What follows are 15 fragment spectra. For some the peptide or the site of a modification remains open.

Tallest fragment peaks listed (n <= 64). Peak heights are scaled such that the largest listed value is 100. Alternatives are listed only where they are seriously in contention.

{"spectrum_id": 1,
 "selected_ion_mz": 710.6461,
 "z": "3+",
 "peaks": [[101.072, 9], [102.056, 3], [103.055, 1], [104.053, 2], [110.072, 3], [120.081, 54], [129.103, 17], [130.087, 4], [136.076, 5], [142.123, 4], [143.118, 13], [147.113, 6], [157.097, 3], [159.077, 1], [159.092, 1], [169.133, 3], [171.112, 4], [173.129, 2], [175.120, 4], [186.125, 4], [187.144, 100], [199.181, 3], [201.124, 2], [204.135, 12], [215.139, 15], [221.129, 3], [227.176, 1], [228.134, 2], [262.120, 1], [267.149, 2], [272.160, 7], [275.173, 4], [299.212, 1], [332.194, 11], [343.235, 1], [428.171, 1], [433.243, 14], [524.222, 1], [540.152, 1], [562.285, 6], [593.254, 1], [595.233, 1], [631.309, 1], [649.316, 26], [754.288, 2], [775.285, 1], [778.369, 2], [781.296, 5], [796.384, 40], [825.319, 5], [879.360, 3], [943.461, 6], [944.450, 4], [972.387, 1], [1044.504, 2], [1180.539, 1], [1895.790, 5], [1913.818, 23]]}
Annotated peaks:
ion	m/z
y1 +K	147.11
y2 +G	204.14
y3 +A	275.17
y4 +G	332.19
y5 +T	433.24
y6 +E	562.29
y7 +S	649.32
y8 +F	796.38
y9 +F	943.46
y10 +T	1044.50
b2 +TI	215.14
b3 +G	272.16
b5 +VE[Cation:Al]	524.22
b7 +DD	754.29
b8 +A	825.32
b9 +F	972.39
y1-H2O	129.10
y1-NH3	130.09
y2-H2O	186.13
y7-H2O	631.31
y8-H2O	778.37
a2	187.14
int. IG-CO	143.12
int. GV	157.10
int. TG	159.08
int. IG	171.11
int. FN	262.12
immonium E	102.06
immonium F	120.08
Top candidate: TIGVEDDAFNTFFSETGAGK with an aluminium ion in place of three protons (+23.958 Da) (unlocalised) (90%)
Protein: Tubulin alpha chain (TB927.1.2340, Q4GYY5)

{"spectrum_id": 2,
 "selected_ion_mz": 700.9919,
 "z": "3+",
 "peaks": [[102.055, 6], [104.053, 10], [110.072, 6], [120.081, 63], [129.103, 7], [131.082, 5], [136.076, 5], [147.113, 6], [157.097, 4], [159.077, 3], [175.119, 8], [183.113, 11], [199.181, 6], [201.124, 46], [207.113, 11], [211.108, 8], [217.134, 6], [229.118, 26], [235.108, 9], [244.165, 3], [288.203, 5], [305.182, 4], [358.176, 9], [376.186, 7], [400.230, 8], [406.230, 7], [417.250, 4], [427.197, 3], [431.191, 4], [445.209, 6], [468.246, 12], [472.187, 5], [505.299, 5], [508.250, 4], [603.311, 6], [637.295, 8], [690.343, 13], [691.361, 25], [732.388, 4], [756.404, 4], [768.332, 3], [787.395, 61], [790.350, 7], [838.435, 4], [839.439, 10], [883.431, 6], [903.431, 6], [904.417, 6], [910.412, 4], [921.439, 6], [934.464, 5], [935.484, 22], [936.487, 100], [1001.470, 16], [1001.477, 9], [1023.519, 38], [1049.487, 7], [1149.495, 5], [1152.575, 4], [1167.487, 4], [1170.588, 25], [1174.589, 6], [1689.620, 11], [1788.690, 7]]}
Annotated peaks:
ion	m/z
y1 +R	175.12
y2 +I	288.20
y3 +E	417.25
y5 +AD	603.31
y6 +S	690.34
y7 +P	787.40
y8 +F	934.46
y9 +D	1049.49
b2 +EV	229.12
b9	921.44
b2-H2O	211.11
b8-H2O	790.35
b9-H2O	903.43
b9-NH3	904.42
b11-H2O	1149.50
a1	102.06
a2	201.12
int. SA-CO	131.08
int. SA	159.08
immonium M	104.05
immonium H	110.07
immonium F	120.08
Top candidate: EVAAGHT[Formyl]NIMDFPSADEIR (80%)

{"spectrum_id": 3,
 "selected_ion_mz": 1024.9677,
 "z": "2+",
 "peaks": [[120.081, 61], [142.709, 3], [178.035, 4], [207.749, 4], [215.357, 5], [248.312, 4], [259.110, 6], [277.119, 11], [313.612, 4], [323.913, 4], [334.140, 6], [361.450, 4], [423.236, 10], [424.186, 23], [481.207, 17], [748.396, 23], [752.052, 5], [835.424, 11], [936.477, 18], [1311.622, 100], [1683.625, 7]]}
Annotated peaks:
ion	m/z
y3 +FTR	423.24
y6 +PID	748.40
y7 +S	835.42
y8 +T	936.48
y11 +PYD	1311.62
b2 +[Formyl]-TF	277.12
b3 +F	424.19
b4 +G	481.21
b2-H2O	259.11
int. FGE	334.14
immonium F	120.08
Top candidate: [Formyl]-TFFGEQPYDTSPIDFTR (85%) / T[Formyl]FFGEQPYDTSPIDFTR (5%)
Bonds covered: 8 of 16; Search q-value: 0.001; Protein: Acetyl-CoA carboxylase, putative (Tb08.10K10.720, Q57YR7)

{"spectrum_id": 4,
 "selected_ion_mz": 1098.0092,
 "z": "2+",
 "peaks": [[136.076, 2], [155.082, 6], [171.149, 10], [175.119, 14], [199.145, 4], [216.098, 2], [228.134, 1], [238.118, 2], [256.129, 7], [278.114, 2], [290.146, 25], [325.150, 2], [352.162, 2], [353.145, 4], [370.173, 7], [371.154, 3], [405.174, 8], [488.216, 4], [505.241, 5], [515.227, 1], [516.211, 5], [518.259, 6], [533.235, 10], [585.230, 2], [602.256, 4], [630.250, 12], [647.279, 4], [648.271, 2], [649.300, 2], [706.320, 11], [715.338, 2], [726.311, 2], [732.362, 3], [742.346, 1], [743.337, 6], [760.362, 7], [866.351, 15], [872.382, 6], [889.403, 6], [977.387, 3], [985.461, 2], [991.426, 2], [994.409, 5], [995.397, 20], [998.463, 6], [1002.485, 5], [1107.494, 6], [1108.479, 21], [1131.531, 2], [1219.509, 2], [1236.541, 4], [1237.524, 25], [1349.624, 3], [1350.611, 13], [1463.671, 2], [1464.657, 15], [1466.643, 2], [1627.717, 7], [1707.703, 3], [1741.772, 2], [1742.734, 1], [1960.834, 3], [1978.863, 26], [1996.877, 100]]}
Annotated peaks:
ion	m/z
y1 +R	175.12
y2 +D	290.15
y3 +D	405.17
y4 +I	518.26
y5 +M	649.30
y6 +G	706.32
y7 +C[Carbamidomethyl]	866.35
y8 +Q[Deamidated]	995.40
y9 +I	1108.48
y10 +E	1237.52
y11 +L	1350.61
y12 +N	1464.66
y13 +Y	1627.72
y14 +N	1741.77
y17 +PGT	1996.88
b2 +VV	199.15
y8-H2O	977.39
y10-H2O	1219.51
y17-H2O	1978.86
a2	171.15
int. PG	155.08
int. TN	216.10
int. NL	228.13
int. PGT-H2O	238.12
int. PGT	256.13
int. NY	278.11
int. PGTN	370.17
int. NYNL	505.24
int. PGTNY	533.24
int. PGTNYN	647.28
immonium Y	136.08
Top candidate: VVPGTNYNLEIQ[Deamidated]C[Carbamidomethyl]GMIDDR (80%) / VVPGTNYN[Deamidated]LEIQC[Carbamidomethyl]GMIDDR (15%)
Protein: Sodium stibogluconate resistance protein (Tb07.27E10.660, Q57ZF5)

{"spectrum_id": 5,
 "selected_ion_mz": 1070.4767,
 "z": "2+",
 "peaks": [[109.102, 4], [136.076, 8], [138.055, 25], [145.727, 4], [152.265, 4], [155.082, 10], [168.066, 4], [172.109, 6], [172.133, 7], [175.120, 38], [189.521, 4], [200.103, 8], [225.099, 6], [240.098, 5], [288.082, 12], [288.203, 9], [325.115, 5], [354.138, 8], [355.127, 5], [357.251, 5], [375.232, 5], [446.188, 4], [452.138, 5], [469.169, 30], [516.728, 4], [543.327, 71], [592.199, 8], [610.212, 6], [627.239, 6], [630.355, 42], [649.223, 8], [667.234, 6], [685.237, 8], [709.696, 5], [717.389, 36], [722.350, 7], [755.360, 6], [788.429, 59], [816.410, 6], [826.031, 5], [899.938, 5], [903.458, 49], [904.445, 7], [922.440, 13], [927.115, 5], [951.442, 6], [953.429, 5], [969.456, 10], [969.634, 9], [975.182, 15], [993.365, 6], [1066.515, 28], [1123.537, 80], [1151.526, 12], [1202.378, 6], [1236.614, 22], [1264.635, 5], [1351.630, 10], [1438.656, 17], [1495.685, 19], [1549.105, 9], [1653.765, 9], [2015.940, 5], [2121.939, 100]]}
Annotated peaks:
ion	m/z
y1 +R	175.12
y2 +L	288.20
y3 +S	375.23
y5 +PA	543.33
y6 +S	630.36
y7 +S	717.39
y8 +A	788.43
y9 +D	903.46
y10 +Y	1066.52
y11 +G	1123.54
y12 +L	1236.61
y13 +S[Formyl]	1351.63
y14 +S	1438.66
y15 +G	1495.69
y17 +GT	1653.77
b2 +QA	200.10
b3-NH3	240.10
b4-H2O	354.14
b4-NH3	355.13
b5-H2O	469.17
b7-H2O	627.24
b8-NH3	685.24
a2	172.11
int. GDD	288.08
immonium Y	136.08
Top candidate: QAGDDGTGSS[Formyl]LGYDASSPASLR (75%) / QAGDDGTGS[Formyl]SLGYDASSPASLR (10%)
Protein: Kinesin-like protein (Tb10.61.1750, Q388B7)

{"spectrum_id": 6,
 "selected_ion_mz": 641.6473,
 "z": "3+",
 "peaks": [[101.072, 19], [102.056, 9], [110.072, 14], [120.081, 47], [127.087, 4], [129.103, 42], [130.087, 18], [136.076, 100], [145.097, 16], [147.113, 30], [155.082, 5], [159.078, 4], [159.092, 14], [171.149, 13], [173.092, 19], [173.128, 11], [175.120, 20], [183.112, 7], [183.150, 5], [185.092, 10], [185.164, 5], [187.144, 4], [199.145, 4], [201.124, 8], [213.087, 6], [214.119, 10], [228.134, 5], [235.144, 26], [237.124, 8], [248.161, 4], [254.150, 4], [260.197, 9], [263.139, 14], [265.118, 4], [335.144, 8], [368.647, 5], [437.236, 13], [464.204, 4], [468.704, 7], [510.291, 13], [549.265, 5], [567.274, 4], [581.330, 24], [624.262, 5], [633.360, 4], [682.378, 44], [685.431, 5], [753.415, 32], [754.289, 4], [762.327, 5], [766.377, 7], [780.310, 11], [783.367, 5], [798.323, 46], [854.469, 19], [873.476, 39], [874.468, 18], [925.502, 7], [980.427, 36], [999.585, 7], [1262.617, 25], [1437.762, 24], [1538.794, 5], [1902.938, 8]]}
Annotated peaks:
ion	m/z
y1 +K	147.11
y2 +L	260.20
y4 +SY	510.29
y5 +A	581.33
y6 +T	682.38
y7 +A	753.42
y8 +T	854.47
y9 +A	925.50
b7	798.32
y1-H2O	129.10
y1-NH3	130.09
b2-NH3	213.09
b7-H2O	780.31
b9-H2O	980.43
a1	101.07
int. TA-CO	145.10
int. TA-H2O	155.08
int. AS	159.08
int. TA	173.09
int. LS-CO	173.13
int. LS-H2O	183.11
int. LS	201.12
immonium Y	136.08
Top candidate: QTLSSQEVTATATASYLK, carrying an aluminium ion in place of three protons (+23.958 Da) at an undetermined site (90%)
Protein: Variant surface glycoprotein MITAT 1.2 (P26332)

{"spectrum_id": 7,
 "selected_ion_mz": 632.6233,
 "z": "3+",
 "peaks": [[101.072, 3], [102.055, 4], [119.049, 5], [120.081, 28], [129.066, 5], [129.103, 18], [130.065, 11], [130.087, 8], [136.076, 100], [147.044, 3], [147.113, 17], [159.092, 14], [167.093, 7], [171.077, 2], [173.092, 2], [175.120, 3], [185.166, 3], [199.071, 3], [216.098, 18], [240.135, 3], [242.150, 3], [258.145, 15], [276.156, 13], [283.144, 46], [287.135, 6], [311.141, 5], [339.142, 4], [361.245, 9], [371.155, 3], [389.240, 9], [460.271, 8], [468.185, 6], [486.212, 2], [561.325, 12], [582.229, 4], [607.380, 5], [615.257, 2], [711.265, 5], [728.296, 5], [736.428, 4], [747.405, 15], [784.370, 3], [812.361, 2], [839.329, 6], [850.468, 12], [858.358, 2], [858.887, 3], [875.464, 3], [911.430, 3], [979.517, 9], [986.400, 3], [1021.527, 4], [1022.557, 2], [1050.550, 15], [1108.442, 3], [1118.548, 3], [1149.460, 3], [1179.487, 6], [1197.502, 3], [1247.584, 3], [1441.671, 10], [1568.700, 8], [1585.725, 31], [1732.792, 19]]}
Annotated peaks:
ion	m/z
y1 +K	147.11
y2 +E	276.16
y3 +I	389.24
y5 +TA	561.33
y6 +W	747.41
y7 +Q	875.46
y9 +NE	1118.55
y10 +E	1247.58
y11 +H[Carbamidomethyl]	1441.67
y13 +SG	1585.73
y14 +F	1732.79
b2 +YF	311.14
b9	1149.46
y1-H2O	129.10
y1-NH3	130.09
y2-H2O	258.15
y13-NH3	1568.70
a2	283.14
int. TA	173.09
int. SGH[Carbamidomethyl]	339.14
int. SGH[Carbamidomethyl]E	468.19
int. FSGH[Carbamidomethyl]	486.21
immonium Q	101.07
immonium E	102.06
immonium F	120.08
immonium Y	136.08
immonium W	159.09
Top candidate: YFSGH[Carbamidomethyl]ENEQWTAIEK (70%)

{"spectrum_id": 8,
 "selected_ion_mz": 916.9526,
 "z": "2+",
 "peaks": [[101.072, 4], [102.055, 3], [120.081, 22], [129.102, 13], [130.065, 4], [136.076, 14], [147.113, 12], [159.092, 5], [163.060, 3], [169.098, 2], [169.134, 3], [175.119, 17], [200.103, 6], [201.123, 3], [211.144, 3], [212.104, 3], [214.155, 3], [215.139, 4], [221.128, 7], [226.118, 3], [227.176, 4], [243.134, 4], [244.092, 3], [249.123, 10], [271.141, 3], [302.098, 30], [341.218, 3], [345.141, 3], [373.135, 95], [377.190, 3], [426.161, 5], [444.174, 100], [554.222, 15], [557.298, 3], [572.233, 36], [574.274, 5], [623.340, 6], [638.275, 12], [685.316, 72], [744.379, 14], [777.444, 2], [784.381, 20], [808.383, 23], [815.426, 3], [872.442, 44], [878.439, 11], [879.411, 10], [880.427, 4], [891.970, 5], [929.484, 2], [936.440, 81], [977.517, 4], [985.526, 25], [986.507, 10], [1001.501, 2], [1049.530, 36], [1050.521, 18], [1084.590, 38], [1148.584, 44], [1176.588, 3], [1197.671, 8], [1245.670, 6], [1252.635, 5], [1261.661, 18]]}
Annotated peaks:
ion	m/z
y1 +R	175.12
y5	638.28
y7 +GI	808.38
y8 +A	879.41
y9 +G	936.44
y10 +I	1049.53
y11 +V	1148.58
b3 +[Formyl]-TGD	302.10
b4 +A	373.14
b5 +A	444.17
b6 +Q	572.23
b7 +I	685.32
b8 +V	784.38
y5-CH4SO	574.27
y7-CH4SO	744.38
y9-CH4SO	872.44
y10-CH4SO	985.53
y11-CH4SO	1084.59
y12-CH4SO	1197.67
b5-H2O	426.16
b6-H2O	554.22
a1	102.06
a4	345.14
int. AQ	200.10
int. GDA	244.09
int. AAQ	271.14
int. QIV	341.22
immonium Q	101.07
Top candidate: [Formyl]-TGDAAQIVIGAGINM[Oxidation]AMR (80%) / [Formyl]-TGDAAQIVIGAGINMAM[Oxidation]R (10%)
Protein: Bifunctional ligase/repressor BirA (birA, P06709)

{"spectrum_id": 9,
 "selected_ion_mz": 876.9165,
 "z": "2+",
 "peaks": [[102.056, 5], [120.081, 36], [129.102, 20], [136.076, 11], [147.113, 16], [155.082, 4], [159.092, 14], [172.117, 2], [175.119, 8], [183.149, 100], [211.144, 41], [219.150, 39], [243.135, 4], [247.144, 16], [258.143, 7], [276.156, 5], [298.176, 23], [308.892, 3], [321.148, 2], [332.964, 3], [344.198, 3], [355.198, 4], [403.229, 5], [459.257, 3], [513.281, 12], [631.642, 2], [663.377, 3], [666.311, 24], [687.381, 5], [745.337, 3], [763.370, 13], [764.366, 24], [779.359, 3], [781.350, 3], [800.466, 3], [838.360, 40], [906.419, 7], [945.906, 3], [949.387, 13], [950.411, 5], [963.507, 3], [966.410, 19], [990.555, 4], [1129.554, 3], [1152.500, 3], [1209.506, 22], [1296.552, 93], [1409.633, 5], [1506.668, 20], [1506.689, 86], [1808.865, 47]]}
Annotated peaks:
ion	m/z
y1 +K	147.11
y2 +E	276.16
y5 +NM[Dioxidation]I	666.31
y7 +GD	838.36
y8 +Q	966.41
y9 +W	1152.50
y11 +SG	1296.55
y12 +I	1409.63
y13 +P	1506.69
b2 +FV	247.14
b3 +P	344.20
y1-H2O	129.10
y2-H2O	258.14
y8-NH3	949.39
y13-NH3++	745.34
a2	219.15
int. PI-CO	183.15
int. PI	211.14
int. IE	243.14
int. PIS	298.18
int. PISG	355.20
immonium E	102.06
immonium F	120.08
immonium W	159.09
Top candidate: FVPISGWQGDNM[Dioxidation]IEK (85%)
Bonds covered: 9 of 14; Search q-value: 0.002

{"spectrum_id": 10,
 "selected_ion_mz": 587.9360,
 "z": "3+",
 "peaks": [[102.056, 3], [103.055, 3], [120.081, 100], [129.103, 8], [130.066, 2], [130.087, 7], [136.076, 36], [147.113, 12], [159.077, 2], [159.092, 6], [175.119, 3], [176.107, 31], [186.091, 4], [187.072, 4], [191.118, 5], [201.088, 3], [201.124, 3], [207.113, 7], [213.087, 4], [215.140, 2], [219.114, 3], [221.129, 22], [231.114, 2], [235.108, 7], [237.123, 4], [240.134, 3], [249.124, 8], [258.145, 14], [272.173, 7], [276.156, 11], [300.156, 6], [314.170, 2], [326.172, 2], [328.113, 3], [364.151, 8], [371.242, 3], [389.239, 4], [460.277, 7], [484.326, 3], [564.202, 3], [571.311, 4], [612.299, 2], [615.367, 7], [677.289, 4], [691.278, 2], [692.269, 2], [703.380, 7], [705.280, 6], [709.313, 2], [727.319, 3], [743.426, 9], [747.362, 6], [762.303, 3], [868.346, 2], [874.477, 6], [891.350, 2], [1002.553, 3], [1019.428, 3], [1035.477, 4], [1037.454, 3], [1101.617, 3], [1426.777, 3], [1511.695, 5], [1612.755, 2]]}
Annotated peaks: no ion series assigned
Top candidate: no confident match

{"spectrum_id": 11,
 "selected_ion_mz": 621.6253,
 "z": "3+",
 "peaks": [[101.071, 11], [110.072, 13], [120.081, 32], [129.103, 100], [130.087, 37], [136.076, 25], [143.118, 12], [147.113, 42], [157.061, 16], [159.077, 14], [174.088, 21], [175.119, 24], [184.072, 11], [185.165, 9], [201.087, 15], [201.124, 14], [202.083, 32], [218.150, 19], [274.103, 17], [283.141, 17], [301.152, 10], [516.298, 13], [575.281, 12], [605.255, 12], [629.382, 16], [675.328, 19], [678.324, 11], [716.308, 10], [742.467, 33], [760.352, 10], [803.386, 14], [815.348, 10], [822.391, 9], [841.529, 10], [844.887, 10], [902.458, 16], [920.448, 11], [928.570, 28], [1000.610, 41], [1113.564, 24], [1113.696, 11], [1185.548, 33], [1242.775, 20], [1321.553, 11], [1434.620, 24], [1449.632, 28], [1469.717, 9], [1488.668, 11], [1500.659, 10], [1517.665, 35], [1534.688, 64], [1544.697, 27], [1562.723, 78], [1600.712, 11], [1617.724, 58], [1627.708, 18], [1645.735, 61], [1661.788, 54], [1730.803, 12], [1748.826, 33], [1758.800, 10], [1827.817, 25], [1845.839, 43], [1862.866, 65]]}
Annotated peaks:
ion	m/z
y1 +K	147.11
y2 +A	218.15
y7	678.32
y13	1449.63
y14 +L	1562.72
y15 +V	1661.79
y16 +S	1748.83
b2 +NS	202.08
b3 +V	301.15
b10	1185.55
b14	1517.67
b15 +Q	1645.74
y1-H2O	129.10
y1-NH3	130.09
y2-NH3	201.12
y15-H2O++	822.39
y16-H2O	1730.80
b2-H2O	184.07
b3-H2O	283.14
b15-H2O	1627.71
a2	174.09
a15	1617.72
precursor	1862.87
immonium Q	101.07
immonium Y	136.08
Top candidate: NSVLTYLLQDSMGGQAK with a calcium ion in place of two protons (+37.947 Da); the site is not settled (90%)
Protein: Kinesin-like protein (Tb10.61.1750, Q388B7)

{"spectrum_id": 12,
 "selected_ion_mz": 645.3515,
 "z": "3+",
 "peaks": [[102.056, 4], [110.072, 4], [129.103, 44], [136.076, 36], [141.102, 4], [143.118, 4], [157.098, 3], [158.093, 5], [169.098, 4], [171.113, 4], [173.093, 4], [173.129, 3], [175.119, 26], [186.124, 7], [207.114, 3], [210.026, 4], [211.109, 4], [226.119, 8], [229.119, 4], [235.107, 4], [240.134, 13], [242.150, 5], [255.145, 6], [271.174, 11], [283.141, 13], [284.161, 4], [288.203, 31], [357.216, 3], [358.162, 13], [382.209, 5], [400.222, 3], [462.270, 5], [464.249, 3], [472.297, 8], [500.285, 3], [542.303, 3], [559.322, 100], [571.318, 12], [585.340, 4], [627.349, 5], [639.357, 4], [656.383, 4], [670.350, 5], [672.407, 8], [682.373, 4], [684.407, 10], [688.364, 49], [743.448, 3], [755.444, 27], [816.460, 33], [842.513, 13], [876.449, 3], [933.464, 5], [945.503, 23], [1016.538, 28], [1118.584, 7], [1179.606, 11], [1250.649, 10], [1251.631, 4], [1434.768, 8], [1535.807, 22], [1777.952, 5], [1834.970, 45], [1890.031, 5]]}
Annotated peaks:
ion	m/z
y1 +R	175.12
y2 +L	288.20
y4 +SS	462.27
y5 +P	559.32
y6 +E	688.36
y7 +K	816.46
y8 +E	945.50
y9 +A	1016.54
y10 +Y	1179.61
y11 +A	1250.65
y12++ +I	682.37
y13 +A	1434.77
y14 +T	1535.81
y16 +GK[Carbamidomethyl]	1777.95
y17 +G	1834.97
b2 +VG	157.10
b5 +GK[Carbamidomethyl]T	500.29
b6 +A	571.32
b7 +I	684.41
b8 +A	755.44
b11 +YAE	1118.58
y1-NH3	158.09
y6-H2O	670.35
y7-NH3++	400.22
y8-H2O++	464.25
b4-NH3	382.21
a2	129.10
a3	186.12
int. TA	173.09
int. AY-CO	207.11
int. AY	235.11
int. TAIA	357.22
immonium E	102.06
immonium Y	136.08
Top candidate: VGGK[Carbamidomethyl]TAIAYAEKEPSSLR (50%) / [Carbamidomethyl]-VGGKTAIAYAEKEPSSLR (25%)

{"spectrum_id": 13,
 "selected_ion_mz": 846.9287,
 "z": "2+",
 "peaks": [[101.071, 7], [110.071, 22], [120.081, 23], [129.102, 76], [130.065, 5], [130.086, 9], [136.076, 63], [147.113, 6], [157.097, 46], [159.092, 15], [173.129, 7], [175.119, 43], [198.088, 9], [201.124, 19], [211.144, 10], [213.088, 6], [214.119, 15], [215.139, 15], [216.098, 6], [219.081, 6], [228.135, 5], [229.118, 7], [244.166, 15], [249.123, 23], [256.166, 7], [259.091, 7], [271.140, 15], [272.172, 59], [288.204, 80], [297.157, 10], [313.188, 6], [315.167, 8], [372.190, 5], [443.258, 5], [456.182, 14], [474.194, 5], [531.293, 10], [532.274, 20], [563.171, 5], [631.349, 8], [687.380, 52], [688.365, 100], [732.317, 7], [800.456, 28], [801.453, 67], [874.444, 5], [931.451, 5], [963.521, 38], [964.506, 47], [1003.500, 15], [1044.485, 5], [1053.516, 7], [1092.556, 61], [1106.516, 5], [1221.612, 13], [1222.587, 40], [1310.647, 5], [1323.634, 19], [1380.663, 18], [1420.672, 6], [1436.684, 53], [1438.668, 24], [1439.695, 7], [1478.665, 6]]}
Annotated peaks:
ion	m/z
y1 +R	175.12
y2 +L	288.20
y4 +EN[Deamidated]	532.27
y5 +V	631.35
y6 +G	688.37
y7 +L	801.45
y8 +Y	964.51
y10 +EE	1222.59
y11 +T	1323.63
y12 +G	1380.66
b2 +GV	157.10
b3 +V	256.17
b4 +G	313.19
y13-NH3	1420.67
a2	129.10
int. GGT-H2O	198.09
int. VE-CO	201.12
int. VGG	214.12
int. GGT	216.10
int. VE	229.12
int. EE	259.09
int. VGGT	315.17
immonium Y	136.08
Top candidate: GVVGGTEEYLGVEN[Deamidated]LR (98%)
Bonds covered: 12 of 15; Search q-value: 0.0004; Protein: Acetyl-CoA carboxylase, putative (Tb08.10K10.720, Q57YR7)

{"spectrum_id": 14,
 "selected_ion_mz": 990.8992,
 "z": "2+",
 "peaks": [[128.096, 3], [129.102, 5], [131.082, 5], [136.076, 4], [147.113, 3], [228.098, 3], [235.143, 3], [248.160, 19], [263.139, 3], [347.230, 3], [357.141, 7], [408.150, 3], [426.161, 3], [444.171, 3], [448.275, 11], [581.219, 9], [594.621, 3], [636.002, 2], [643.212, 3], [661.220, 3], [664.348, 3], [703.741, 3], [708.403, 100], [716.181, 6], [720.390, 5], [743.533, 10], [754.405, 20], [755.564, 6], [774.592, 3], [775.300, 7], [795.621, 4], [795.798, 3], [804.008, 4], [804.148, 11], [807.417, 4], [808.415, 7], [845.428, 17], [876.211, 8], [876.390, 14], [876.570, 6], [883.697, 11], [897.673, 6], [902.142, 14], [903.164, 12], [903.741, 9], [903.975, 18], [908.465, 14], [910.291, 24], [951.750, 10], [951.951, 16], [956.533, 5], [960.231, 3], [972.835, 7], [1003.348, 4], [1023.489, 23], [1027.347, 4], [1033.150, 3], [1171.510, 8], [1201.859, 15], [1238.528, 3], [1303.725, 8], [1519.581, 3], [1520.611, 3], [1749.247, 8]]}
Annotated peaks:
ion	m/z
y1 +K	147.11
y2 +T	248.16
y3 +V	347.23
y4 +T	448.28
y7 +GTN	720.39
y8 +S	807.42
y9 +T	908.47
y10 +D	1023.49
y1-H2O	129.10
b4-H2O	357.14
b5-H2O	444.17
b7-H2O	661.22
y8 13C	808.42
Top candidate: ESGTSGC[Carbamidomethyl]MM[Oxidation]DTSGTNTVTK via the M+1 peak (80%)

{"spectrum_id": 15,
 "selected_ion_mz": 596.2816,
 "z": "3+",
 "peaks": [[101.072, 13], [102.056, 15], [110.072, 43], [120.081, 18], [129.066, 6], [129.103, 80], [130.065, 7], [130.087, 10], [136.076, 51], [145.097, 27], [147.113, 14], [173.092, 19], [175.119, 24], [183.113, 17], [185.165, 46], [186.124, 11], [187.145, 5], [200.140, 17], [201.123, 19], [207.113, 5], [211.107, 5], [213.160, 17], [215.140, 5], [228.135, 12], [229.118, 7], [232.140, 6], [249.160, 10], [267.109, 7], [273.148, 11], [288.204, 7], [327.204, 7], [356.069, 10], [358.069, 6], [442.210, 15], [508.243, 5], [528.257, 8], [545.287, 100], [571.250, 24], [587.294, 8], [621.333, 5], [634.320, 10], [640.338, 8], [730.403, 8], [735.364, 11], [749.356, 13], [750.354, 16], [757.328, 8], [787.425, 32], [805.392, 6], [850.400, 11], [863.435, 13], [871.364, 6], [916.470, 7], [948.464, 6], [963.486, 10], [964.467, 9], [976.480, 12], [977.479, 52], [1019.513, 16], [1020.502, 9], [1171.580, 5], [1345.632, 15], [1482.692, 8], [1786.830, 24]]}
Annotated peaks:
ion	m/z
y1 +R	175.12
y2 +L	288.20
y4 +PC[Carbamidomethyl]	545.29
y4++	273.15
y6 +GK	730.40
y7 +G	787.43
y8 +E	916.47
y11 +EWN	1345.63
y12 +H	1482.69
b3 +[Formyl]-IYH	442.21
b4 +E	571.25
b5 +W	757.33
y4-NH3	528.26
precursor	1786.83
immonium E	102.06
immonium H	110.07
immonium Y	136.08
Top candidate: [Formyl]-IYHEWNEGGKPC[Carbamidomethyl]LR (85%)
Bonds covered: 10 of 13; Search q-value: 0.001; Protein: Acetyl-CoA carboxylase, putative (Tb08.10K10.720, Q57YR7)

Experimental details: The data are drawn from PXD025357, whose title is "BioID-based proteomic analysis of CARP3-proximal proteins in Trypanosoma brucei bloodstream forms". organism=Trypanosoma brucei. enzyme=trypsin. Acquisition was done on Q Exactive. Processing: isotope clusters collapsed and converted to charge 1; other peaks left as measured.